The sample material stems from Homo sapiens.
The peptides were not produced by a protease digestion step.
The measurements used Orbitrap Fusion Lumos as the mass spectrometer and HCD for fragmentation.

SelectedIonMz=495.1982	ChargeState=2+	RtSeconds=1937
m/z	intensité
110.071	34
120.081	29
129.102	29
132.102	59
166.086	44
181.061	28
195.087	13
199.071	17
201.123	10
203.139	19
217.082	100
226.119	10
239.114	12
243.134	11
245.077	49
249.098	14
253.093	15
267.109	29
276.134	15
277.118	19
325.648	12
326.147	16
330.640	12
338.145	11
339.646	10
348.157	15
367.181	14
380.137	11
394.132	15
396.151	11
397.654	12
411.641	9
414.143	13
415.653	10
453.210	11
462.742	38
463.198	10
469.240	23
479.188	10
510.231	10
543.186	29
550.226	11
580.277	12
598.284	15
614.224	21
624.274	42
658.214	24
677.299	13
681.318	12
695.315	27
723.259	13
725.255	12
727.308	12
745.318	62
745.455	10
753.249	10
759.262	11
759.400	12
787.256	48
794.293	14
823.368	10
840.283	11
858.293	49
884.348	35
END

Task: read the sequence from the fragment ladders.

The precursor appears at m/z 495.1982 with charge 2+; its neutral mass is 988.382 Da.

y series, C-terminal end first, starting from the mass of water plus a proton (19.018):
y1 132.102: +113.084 = L/I
y2 203.139: +71.037 = A
y4 469.240: +266.101 = a gap that fits E + H (order open)
y5 598.284: +129.044 = E
y6 745.318: +147.034 = M(+15.99)
The gap from the last y ion to the whole peptide (MH+) is 244.07, which corresponds to a gap that fits D + E, or M(+15.99) + P (order open)

From a start of one proton (1.007), the b ions read from the N-terminal end:
b2 245.077: +244.070 = a gap that fits D + E, or M(+15.99) + P (order open)
b 658.214: +413.137 = a stretch of undetermined residues
b 787.256: +129.042 = E
b 858.293: +71.037 = A
From the last b ion to the whole peptide (MH+ - H2O): 113.09 = L/I

From b 658.214, y 469.240 and the neutral mass: 137.06 = H

From these steps alone: {244.070}M[+15.9949]EHEAL. L stands for leucine or isoleucine, which have the same mass.

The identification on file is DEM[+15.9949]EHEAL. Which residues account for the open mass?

244.070: DE, 244.070 by calculation
The whole peptide comes to 988.381 Da, against 988.382 measured.

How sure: 99%
Fragment assignments:
110.071 imm(H)
132.102 y1
203.139 y2
217.082 a2
226.119 y4-H2O²⁺
245.077 b2
249.098 internal EH-H2O
267.109 internal EH
338.145 internal HEA
394.132 b6²⁺
396.151 internal EHE
414.143 internal M[+15.9949]EH
463.198 precursor-CH4SO²⁺
469.240 y4
543.186 internal EM[+15.9949]EH
580.277 y5-H2O
598.284 y5
658.214 b5
681.318 y6-CH4SO
723.259 b6-CH4SO
727.308 y6-H2O
745.318 y6
759.262 a6
787.256 b6
794.293 b7-CH4SO
840.283 b7-H2O
858.293 b7
Probable co-eluting peptide: THSPSNAQF (2+, m/z 494.73): y1 166.086, b2 239.114, b3 326.147, b5 510.231, b6 624.274, b7 695.315, b8 823.368